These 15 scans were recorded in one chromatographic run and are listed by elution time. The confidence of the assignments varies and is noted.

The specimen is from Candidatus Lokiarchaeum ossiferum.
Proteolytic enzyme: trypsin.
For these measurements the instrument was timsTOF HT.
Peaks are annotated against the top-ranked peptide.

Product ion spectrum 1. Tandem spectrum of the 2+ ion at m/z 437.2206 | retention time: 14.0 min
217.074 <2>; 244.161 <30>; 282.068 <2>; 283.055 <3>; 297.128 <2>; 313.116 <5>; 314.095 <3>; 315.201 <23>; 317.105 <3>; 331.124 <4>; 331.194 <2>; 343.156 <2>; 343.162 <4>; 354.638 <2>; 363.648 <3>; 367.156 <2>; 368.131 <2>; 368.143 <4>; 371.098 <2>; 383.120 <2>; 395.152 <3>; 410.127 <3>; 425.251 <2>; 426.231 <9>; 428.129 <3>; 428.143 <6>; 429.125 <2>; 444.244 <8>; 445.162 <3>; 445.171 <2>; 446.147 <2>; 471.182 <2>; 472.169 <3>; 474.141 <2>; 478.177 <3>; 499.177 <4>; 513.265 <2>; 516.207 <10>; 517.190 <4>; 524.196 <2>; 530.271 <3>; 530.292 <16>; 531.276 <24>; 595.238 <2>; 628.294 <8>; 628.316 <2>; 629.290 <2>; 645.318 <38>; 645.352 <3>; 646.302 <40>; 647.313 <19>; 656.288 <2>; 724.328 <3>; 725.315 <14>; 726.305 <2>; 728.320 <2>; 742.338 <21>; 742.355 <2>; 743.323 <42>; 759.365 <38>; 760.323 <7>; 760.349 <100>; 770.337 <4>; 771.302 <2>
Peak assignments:
244.161,y2
315.201,y3
444.244,y4
531.276,y5
646.302,y6
760.349,y7
343.162,b3
426.231,y4-H2O
513.265,y5-H2O
628.294,y6-H2O
742.338,y7-H2O
743.323,y7-NH3
317.105,int NDS
446.147,int NDSQ(+0.98)
Top hit: LNDSQ(+0.98)APK, probability 98%
Chemical formula: C36H60N10O15 | Cleavages seen: 6 of 7 | Neutral mass: 872.427 Da

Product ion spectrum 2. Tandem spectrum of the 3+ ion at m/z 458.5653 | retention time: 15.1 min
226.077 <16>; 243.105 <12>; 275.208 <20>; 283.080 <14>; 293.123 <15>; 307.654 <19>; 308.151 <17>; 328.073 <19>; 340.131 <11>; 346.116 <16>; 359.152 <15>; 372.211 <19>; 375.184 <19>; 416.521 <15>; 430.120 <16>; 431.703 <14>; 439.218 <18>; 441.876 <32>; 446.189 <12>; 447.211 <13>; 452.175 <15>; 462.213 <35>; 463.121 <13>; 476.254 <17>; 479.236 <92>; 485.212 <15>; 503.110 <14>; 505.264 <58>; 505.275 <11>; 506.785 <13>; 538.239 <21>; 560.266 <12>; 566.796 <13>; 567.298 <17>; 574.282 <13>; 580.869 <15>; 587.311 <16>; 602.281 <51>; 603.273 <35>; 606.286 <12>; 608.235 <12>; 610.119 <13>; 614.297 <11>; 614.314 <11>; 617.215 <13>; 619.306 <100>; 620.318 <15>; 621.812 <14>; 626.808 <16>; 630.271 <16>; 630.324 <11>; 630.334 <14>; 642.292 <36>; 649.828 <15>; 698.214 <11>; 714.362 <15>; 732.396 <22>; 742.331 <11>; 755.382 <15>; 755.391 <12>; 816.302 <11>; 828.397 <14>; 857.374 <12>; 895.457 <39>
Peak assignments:
275.208,y2
505.264,y4
619.306,y5
732.396,y6
895.457,y7
630.324,y10 2+
243.105,b2
479.236,b4
642.292,b5
755.382,b6
614.297,b10 2+
602.281,y5-NH3
439.218,y7-H2O 2+
621.812,y10-NH3 2+
462.213,b4-NH3
Top hit: NQHVYLNN(+0.98)DKK, probability 75%
Neutral mass: 1372.674 Da

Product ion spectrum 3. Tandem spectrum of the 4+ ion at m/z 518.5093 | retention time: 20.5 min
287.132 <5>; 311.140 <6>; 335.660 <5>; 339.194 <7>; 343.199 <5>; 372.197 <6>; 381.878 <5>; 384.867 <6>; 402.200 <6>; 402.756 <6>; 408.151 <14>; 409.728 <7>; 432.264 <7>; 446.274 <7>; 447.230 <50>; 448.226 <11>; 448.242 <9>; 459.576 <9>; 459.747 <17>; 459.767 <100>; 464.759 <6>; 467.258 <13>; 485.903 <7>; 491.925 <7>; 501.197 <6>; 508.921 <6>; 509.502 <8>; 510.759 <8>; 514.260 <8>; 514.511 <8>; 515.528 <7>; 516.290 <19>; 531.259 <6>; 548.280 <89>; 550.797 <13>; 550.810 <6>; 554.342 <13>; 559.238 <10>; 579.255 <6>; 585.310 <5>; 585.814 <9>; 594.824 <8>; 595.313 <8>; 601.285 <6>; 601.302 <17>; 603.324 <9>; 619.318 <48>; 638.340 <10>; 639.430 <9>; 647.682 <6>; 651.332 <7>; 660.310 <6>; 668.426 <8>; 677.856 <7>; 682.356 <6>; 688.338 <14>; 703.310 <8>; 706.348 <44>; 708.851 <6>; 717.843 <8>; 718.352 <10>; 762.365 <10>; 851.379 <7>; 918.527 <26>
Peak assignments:
447.230,y4
548.280,y5
619.318,y6
706.348,y7
554.342,b5
918.527,b9
459.767,b9 2+
516.290,b10 2+
603.324,b12 2+
762.365,b15 2+
372.197,y3-H2O
531.259,y5-NH3
601.302,y6-H2O
688.338,y7-H2O
550.797,b11-H2O 2+
717.843,b14-H2O 2+
Top hit: RVLGQLHGGP(+15.99)SSC(+57.02)SATGTNR, probability 40%
Neutral mass: 2070.008 Da

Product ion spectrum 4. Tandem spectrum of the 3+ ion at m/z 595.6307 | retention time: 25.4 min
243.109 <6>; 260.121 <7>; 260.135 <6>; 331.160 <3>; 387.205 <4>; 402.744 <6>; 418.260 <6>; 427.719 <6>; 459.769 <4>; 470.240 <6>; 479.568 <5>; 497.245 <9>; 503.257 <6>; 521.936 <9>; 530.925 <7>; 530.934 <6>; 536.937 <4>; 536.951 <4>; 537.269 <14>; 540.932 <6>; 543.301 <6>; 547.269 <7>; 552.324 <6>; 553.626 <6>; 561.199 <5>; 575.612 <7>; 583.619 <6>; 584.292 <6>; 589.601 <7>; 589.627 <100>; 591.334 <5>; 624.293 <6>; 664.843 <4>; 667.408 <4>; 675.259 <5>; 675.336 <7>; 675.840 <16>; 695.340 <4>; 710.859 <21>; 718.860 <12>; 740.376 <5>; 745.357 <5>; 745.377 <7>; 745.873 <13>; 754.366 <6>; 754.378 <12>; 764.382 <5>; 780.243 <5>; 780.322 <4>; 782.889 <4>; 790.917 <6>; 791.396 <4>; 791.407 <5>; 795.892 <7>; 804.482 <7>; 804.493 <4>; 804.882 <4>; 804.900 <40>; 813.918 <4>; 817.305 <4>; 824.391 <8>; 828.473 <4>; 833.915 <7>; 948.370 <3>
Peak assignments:
804.482,b7
402.744,b7 2+
459.769,b9 2+
675.336,b13 2+
718.860,b14 2+
754.378,b15 2+
804.900,b16 2+
260.121,y3-H2O
331.160,y4-H2O
543.301,b11-NH3 2+
745.377,b15-H2O 2+
745.873,b15-NH3 2+
795.892,b16-H2O 2+
824.391,b17-H2O 2+
589.627,prec-H2O 3+
Top hit: RVLGQLHGGPSSC(+57.02)SATGT, probability 60%
Neutral mass: 1783.870 Da

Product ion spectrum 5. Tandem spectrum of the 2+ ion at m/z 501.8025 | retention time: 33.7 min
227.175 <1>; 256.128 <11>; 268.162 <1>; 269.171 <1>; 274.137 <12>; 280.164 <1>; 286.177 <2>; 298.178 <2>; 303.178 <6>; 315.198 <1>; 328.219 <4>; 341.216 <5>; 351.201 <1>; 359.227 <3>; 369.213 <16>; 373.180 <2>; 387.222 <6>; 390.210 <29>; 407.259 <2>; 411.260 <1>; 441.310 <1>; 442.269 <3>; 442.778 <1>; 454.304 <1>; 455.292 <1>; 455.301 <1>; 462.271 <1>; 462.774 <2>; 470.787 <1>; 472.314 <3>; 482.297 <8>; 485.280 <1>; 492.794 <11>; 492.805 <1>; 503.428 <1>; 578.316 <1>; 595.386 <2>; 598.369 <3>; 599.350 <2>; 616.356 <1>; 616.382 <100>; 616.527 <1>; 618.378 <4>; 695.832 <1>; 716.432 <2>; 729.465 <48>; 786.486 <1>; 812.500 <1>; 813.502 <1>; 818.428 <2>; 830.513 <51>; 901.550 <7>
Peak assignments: none made
Top hit: no confident match
Neutral mass: 1001.590 Da

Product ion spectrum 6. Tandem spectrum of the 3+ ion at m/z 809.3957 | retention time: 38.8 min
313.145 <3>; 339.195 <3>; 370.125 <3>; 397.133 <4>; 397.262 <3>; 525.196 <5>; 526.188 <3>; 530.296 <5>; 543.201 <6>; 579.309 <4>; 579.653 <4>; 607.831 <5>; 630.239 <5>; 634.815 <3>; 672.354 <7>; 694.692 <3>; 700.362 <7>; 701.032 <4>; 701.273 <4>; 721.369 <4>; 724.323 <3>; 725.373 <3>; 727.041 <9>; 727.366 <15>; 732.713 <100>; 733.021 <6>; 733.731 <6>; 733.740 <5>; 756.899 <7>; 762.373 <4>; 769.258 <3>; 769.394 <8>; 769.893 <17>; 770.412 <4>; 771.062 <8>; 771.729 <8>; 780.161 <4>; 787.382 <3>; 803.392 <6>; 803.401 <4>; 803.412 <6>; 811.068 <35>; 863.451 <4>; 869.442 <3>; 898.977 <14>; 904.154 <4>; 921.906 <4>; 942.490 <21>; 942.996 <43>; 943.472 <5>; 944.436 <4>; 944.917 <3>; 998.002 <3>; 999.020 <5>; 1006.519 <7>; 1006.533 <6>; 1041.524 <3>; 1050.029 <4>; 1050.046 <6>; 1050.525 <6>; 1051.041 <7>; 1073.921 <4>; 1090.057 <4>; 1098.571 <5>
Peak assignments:
530.296,y5
700.362,y13 2+
756.899,y14 2+
863.451,y16 2+
898.977,y17 2+
942.490,y18 2+
1006.519,y19 2+
1050.046,y20 2+
1098.571,y21 2+
732.713,y21 3+
543.201,b5
630.239,b6
701.273,b7
869.442,y8-NH3
998.002,y19-NH3 2+
1041.524,y20-NH3 2+
1090.057,y21-NH3 2+
397.133,b4-H2O
525.196,b5-H2O
526.188,b5-NH3
803.392,prec-H2O 3+
942.996,y18 2+ M+1
Top hit: DDPSQSANVLGEAQKLND(+14.02)SQAPK, probability 15%; DDPSQSANVLGEAQK(+14.02)LNDSQAPK, probability 15%; DDPSQSANVLGE(+14.02)AQKLNDSQAPK, probability 10%
Neutral mass: 2425.165 Da

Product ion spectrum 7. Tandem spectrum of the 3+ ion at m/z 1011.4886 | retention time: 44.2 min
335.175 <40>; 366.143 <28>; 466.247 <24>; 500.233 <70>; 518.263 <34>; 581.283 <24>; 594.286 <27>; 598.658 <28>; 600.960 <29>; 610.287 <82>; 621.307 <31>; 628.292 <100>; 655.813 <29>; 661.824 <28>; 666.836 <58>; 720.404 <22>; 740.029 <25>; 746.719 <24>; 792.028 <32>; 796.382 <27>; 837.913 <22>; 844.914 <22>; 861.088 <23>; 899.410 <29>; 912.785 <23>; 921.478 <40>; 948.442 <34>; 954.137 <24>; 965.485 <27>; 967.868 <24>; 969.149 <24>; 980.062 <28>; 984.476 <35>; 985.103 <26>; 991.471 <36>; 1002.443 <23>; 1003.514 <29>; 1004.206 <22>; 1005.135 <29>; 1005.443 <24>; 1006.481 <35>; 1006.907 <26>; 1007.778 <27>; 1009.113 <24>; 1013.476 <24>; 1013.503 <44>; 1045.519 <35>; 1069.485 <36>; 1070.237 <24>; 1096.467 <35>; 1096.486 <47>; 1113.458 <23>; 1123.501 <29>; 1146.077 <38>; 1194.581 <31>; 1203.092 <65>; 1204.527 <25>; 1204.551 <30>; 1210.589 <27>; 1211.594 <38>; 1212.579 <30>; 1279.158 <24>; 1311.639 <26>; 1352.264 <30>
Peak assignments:
948.442,y15 2+
1210.589,y21 2+
1204.551,b21 2+
1069.485,y18-NH3 2+
Top hit: MMFSLAPPMAGFFEFSLMRTDGKFDR selected as M+3, probability 60%
Neutral mass: 3031.444 Da (M+3 peak)

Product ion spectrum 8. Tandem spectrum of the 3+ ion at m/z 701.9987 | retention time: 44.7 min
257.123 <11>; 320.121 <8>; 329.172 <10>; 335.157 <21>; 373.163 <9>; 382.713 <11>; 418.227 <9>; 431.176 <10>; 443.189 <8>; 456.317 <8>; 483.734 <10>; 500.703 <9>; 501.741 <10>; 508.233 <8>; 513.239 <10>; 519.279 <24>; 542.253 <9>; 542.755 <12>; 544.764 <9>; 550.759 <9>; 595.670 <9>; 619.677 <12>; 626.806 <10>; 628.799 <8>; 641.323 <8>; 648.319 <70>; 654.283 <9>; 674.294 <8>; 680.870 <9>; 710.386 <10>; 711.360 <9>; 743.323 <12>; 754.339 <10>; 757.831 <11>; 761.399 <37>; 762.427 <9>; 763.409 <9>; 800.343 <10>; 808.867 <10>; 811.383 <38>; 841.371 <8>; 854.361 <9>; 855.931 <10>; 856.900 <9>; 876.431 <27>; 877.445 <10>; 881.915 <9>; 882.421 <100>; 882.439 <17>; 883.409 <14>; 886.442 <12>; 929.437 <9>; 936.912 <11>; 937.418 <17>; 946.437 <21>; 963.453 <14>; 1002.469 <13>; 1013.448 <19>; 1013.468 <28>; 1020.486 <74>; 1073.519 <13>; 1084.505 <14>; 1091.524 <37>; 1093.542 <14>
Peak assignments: none made
Top hit: no reliable match
Neutral mass: 2102.974 Da

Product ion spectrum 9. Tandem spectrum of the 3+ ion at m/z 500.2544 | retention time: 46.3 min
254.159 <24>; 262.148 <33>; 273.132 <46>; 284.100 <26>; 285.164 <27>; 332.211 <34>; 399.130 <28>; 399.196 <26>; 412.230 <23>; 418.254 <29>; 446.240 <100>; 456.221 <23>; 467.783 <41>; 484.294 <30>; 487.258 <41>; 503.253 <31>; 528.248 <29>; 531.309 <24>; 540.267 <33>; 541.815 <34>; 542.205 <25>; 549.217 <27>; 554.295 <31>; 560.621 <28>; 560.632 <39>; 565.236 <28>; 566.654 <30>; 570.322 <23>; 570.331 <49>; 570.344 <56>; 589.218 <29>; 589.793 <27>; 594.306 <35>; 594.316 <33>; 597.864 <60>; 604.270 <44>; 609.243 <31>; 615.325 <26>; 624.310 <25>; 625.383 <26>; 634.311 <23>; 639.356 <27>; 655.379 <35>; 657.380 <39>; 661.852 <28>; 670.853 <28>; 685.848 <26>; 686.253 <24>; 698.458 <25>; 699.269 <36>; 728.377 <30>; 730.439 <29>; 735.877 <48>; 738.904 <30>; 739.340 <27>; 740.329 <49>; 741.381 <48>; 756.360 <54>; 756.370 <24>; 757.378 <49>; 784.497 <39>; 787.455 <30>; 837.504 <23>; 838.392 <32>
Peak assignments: none made
Top hit: unidentified
Neutral mass: 1497.741 Da

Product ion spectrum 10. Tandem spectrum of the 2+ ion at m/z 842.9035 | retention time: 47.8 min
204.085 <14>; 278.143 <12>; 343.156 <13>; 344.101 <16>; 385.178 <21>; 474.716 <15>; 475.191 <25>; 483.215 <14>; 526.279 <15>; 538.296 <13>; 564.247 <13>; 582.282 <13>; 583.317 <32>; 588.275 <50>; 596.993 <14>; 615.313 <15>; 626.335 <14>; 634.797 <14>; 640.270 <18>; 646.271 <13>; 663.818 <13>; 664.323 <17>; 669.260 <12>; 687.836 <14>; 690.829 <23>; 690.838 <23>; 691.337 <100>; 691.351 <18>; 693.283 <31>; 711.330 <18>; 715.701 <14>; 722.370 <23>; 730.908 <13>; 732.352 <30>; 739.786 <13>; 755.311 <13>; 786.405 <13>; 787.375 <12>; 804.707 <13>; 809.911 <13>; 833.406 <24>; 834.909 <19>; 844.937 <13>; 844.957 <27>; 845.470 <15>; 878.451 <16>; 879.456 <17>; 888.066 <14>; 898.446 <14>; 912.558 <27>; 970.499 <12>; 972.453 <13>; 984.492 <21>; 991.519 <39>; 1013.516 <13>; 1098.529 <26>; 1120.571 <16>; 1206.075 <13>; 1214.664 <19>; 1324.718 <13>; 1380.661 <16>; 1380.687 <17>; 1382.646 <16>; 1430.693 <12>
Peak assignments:
526.279,y4
898.446,y7
1380.661,y12
690.838,y12 2+
732.352,y13-H2O 2+
691.337,y12 2+ M+1
Top hit: NSTPENAALMQTFMK selected as M+2, probability 30%
Neutral mass: 1683.792 Da (M+2 peak)

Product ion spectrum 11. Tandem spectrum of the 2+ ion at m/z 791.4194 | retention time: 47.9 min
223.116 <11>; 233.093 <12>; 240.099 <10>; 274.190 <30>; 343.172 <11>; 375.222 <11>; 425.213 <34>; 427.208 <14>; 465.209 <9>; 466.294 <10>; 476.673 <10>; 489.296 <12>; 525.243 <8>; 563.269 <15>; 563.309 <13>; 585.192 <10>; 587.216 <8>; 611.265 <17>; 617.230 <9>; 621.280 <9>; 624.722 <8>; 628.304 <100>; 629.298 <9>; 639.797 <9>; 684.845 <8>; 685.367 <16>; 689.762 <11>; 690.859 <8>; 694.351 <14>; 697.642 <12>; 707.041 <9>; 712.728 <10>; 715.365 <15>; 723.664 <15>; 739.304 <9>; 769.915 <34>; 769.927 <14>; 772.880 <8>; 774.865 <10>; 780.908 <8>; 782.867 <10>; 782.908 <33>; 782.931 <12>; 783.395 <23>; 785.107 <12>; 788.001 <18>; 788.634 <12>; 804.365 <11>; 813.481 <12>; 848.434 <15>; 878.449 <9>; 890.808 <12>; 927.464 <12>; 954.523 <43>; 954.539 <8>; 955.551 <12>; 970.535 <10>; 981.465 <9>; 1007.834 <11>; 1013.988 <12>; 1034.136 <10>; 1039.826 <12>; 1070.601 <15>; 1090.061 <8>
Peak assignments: none made
Top hit: no confident match
Neutral mass: 1580.824 Da

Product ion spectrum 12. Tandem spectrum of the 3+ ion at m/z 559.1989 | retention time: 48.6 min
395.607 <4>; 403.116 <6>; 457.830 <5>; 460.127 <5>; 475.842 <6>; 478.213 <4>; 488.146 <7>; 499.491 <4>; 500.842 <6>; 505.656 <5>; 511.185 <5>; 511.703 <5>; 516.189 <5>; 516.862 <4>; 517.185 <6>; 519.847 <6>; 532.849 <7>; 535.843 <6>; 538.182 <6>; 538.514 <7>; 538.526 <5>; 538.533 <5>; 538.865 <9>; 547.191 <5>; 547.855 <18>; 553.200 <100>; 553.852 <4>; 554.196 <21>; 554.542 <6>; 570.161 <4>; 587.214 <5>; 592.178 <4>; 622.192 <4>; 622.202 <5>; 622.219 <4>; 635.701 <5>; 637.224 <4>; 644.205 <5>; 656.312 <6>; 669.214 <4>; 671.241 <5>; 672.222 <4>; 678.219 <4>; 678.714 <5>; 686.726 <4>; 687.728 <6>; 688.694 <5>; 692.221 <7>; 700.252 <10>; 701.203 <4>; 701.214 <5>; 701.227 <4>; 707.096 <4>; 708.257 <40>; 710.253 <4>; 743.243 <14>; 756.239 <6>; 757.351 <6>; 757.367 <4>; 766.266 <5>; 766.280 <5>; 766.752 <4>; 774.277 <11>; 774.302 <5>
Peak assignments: none made
Top hit: unidentified
Neutral mass: 1674.575 Da

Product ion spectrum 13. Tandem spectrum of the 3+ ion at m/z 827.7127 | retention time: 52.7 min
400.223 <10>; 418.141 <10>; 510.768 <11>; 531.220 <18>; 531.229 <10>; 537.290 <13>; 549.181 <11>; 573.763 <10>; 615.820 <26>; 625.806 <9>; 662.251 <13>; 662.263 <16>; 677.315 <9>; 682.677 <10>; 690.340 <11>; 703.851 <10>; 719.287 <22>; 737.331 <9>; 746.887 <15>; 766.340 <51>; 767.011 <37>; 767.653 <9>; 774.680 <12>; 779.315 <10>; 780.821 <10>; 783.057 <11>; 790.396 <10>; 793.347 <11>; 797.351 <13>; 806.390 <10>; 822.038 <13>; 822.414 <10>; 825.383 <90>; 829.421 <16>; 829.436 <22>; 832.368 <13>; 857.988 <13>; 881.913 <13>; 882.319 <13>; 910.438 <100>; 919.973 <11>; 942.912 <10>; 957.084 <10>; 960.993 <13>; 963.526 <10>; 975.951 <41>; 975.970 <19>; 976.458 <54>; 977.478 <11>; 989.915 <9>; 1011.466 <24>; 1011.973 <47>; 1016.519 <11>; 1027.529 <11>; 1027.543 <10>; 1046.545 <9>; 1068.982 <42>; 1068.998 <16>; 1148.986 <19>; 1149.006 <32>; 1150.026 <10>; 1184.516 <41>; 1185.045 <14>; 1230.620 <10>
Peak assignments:
400.223,y3
537.290,y4
703.851,y11 2+
825.383,y13 2+
881.913,y14 2+
910.438,y15 2+
975.951,y16 2+
1011.466,y17 2+
1068.982,y18 2+
1149.006,y19 2+
766.340,y19 3+
1184.516,y20 2+
531.220,b5
662.263,b6
719.287,b7
832.368,b8
822.038,prec-NH3 3+
418.141,int AC(+57.02)DA
976.458,y16 2+ M+1
1011.973,y17 2+ M+1
Top hit: IAC(+57.02)DAMGINEDIYN(+0.98)YLSHPQR, probability 60%; IAC(+57.02)DAMGIN(+0.98)EDIYNYLSHPQR, probability 35%
Neutral mass: 2480.116 Da

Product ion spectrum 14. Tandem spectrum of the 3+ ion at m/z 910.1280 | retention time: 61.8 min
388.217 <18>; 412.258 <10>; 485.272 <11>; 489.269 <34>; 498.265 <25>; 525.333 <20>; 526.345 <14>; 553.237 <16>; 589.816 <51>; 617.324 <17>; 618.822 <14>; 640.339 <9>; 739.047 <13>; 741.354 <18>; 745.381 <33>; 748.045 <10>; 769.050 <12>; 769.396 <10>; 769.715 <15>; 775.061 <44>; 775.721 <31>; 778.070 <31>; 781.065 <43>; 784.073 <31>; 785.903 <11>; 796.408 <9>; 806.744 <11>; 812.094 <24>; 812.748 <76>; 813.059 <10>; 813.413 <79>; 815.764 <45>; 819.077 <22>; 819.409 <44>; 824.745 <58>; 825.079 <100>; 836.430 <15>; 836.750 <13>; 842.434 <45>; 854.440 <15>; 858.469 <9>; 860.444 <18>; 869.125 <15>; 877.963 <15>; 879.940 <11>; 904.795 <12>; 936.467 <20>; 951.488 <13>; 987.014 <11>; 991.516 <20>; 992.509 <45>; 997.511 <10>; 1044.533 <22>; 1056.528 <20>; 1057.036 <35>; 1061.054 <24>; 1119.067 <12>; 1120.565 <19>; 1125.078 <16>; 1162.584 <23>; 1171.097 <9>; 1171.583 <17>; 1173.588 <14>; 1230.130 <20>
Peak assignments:
498.265,y4
741.354,y7
854.440,y8
412.258,b4
525.333,b5
1171.583,b11
836.430,y8-H2O
769.396,y14-H2O 2+
Top hit: LQAVLPAESN(+0.98)FYNPVDIIGDAPPER selected as M+2, probability 40%; LQAVLPAESNFYNPVDIIGDAPPER selected as M+3, probability 20%; LQAVLPAESNFYN(+0.98)PVDIIGDAPPER selected as M+2, probability 10%
Neutral mass: 2727.362 Da (M+2 peak)

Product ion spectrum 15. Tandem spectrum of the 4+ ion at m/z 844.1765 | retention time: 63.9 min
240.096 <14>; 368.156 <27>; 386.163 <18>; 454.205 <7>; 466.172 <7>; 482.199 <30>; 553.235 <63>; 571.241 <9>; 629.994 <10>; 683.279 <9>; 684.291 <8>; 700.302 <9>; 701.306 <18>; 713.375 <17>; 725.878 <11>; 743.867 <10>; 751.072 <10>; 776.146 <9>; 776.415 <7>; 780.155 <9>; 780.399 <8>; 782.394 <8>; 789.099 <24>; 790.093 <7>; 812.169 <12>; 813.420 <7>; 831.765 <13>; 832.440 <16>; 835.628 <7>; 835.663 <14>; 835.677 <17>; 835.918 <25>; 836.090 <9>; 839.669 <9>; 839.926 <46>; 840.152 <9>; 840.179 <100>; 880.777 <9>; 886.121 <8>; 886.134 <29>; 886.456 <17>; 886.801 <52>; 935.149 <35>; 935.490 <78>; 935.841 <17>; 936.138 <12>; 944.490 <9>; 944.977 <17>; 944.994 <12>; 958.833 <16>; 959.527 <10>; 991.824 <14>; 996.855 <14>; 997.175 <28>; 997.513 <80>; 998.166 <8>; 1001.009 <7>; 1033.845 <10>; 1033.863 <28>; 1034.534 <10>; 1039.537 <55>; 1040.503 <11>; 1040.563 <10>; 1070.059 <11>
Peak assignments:
782.394,y13 2+
944.490,y16 2+
629.994,y16 3+
1001.009,y17 2+
713.375,y18 3+
751.072,y19 3+
831.765,y21 3+
886.134,y22 3+
935.149,y23 3+
958.833,y24 3+
996.855,y25 3+
1039.537,y26 3+
386.163,b3
571.241,b5
743.867,b12 2+
935.490,y16-H2O 2+
240.096,b2-H2O
368.156,b3-H2O
482.199,b4-H2O
553.235,b5-H2O
700.302,b6-H2O
839.669,prec-H2O 4+
839.926,prec-NH3 4+
840.179,prec-NH3 4+ M+1
944.994,y16 2+ M+1
Top hit: EQQNAFYEILHLPNLNEEQRN(+0.98)GFIQSLK, probability 60%; EQQNAFYEILHLPNLN(+0.98)EEQRNGFIQSLK, probability 10%; EQQNAFYEILHLPNLNEEQRNGFIQ(+0.98)SLK, probability 10%; EQQNAFYEILHLPNLNEEQ(+0.98)RNGFIQSLK, probability 5%
Neutral mass: 3372.677 Da